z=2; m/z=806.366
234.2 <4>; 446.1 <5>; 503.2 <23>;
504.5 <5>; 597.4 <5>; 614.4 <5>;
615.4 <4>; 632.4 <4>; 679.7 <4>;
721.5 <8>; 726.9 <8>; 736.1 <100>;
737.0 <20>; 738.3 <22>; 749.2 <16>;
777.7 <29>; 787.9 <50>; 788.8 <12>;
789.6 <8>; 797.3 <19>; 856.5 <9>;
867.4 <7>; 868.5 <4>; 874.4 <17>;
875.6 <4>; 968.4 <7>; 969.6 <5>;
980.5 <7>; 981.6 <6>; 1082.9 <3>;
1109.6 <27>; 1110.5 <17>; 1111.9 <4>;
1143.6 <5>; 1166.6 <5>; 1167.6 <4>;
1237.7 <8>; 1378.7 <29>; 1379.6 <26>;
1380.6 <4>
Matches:
  [+26.0157]-DGGGRGPDELEGPDSK	80%
Neutral mass: 1610.717 Da
Annotation:
234.2 y2
446.1 y4
503.2 y5
874.4 y8
1143.6 y11
736.1 y15^2
738.3 b8
867.4 b9
980.5 b10
1109.6 b11
1166.6 b12
1378.7 b14
614.4 y6-18
856.5 y8-18
726.9 y15-18^2
797.3 prec-18^2
868.5 b9+i
875.6 y8+i
1110.5 b11+i
1167.6 b12+i
1379.6 b14+i

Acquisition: Taxon: Homo sapiens. Recorded for this sample: strain: MCF-7; material: cells; extract: immunoprecipitate, in-gel trypsin digest. Digestion enzyme: trypsin. Low-resolution MS/MS; allow 0.5 m/z on fragment masses.